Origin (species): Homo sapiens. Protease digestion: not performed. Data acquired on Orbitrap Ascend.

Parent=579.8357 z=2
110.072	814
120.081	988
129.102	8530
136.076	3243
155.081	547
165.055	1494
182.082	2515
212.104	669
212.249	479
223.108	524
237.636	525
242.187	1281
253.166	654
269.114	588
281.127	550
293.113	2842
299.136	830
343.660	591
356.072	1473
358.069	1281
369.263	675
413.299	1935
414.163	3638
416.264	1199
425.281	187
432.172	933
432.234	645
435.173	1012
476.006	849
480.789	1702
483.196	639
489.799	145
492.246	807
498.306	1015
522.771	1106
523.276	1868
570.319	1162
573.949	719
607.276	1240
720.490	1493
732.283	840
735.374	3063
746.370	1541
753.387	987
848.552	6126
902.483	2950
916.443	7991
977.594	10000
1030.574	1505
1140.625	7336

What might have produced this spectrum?
KKRPPLQEY (0.99)

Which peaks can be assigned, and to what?
b8 (977.59), b7 (848.55), imm. Y (136.08), y7 (902.48), y2-H2O (293.11), y1 (182.08), b3 (413.30), b8-NH3++ (480.79), y6 (746.37), y8 (1030.57), b6 (720.49), b7-NH3++ (416.26)

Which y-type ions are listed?
y1, y6, y7 and y8.

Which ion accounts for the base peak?
m/z 977.594: b8, the first 8 residues (KKRPPLQE), charge 1+.

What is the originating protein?
Regulator of nonsense transcripts 2 (UPF2, Q9HAU5), residues 766 to 774.

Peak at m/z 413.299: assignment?
Ion: b3. m/z: 413.299. Corresponds to the first 3 residues (KKR), charge 1+.